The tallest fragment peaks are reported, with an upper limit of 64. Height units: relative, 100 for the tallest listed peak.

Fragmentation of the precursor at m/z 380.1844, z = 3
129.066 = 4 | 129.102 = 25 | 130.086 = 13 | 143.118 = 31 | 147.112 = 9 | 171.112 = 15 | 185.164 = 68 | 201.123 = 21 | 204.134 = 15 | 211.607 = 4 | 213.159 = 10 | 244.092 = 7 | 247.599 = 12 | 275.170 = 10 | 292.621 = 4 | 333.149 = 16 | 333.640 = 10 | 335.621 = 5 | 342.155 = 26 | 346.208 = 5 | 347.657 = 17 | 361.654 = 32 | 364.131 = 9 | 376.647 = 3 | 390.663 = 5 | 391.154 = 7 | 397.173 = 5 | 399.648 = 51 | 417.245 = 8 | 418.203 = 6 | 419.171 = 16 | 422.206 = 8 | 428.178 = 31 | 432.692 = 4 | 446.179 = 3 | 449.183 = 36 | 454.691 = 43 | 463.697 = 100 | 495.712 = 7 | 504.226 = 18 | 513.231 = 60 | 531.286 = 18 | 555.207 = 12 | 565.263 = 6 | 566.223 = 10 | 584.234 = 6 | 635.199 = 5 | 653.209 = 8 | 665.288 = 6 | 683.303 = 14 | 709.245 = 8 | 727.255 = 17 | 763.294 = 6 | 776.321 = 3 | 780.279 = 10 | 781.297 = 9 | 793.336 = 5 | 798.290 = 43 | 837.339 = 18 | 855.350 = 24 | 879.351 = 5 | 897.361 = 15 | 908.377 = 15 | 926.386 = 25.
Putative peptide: IVAGDVEAAAGK + a calcium ion in place of two protons (+37.947 Da) (site open) [90%]
Measured neutral mass: 1137.531 Da
Fragment ions:
129.066 = 4 [AG internal] | 129.102 = 25 [y_1-H2O] | 130.086 = 13 [y_1-NH3] | 143.118 = 31 [VA-CO internal] | 147.112 = 9 [y_1] | 171.112 = 15 [VA internal] | 185.164 = 68 [a_2] | 201.123 = 21 [n/a] | 204.134 = 15 [y_2] | 211.607 = 4 [n/a] | 213.159 = 10 [b_2] | 244.092 = 7 [AGD internal] | 247.599 = 12 [n/a] | 275.170 = 10 [y_3] | 292.621 = 4 [y_6++] | 333.149 = 16 [y_7-H2O++] | 333.640 = 10 [y_7-NH3++] | 335.621 = 5 [n/a] | 342.155 = 26 [y_7++] | 346.208 = 5 [y_4] | 347.657 = 17 [n/a] | 361.654 = 32 [n/a] | 364.131 = 9 [n/a] | 376.647 = 3 [n/a] | 390.663 = 5 [y_8-H2O++] | 391.154 = 7 [y_8-NH3++] | 397.173 = 5 [n/a] | 399.648 = 51 [n/a] | 417.245 = 8 [y_5] | 418.203 = 6 [n/a] | 419.171 = 16 [y_9-H2O++] | 422.206 = 8 [n/a] | 428.178 = 31 [y_9++] | 432.692 = 4 [n/a] | 446.179 = 3 [n/a] | 449.183 = 36 [n/a] | 454.691 = 43 [y_10-H2O++] | 463.697 = 100 [y_10++] | 495.712 = 7 [n/a] | 504.226 = 18 [y_11-H2O++] | 513.231 = 60 [y_11++] | 531.286 = 18 [n/a] | 555.207 = 12 [n/a] | 565.263 = 6 [n/a] | 566.223 = 10 [y_6-H2O] | 584.234 = 6 [y_6] | 635.199 = 5 [n/a] | 653.209 = 8 [n/a] | 665.288 = 6 [y_7-H2O] | 683.303 = 14 [y_7] | 709.245 = 8 [n/a] | 727.255 = 17 [n/a] | 763.294 = 6 [n/a] | 776.321 = 3 [n/a] | 780.279 = 10 [n/a] | 781.297 = 9 [y_8-NH3] | 793.336 = 5 [b_8] | 798.290 = 43 [n/a] | 837.339 = 18 [y_9-H2O] | 855.350 = 24 [y_9] | 879.351 = 5 [n/a] | 897.361 = 15 [n/a] | 908.377 = 15 [y_10-H2O] | 926.386 = 25 [y_10].

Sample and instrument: Organism: Marchantia polymorpha. The digesting enzyme was trypsin. The instrument was Orbitrap Exploris 480, and the fragmentation method was HCD.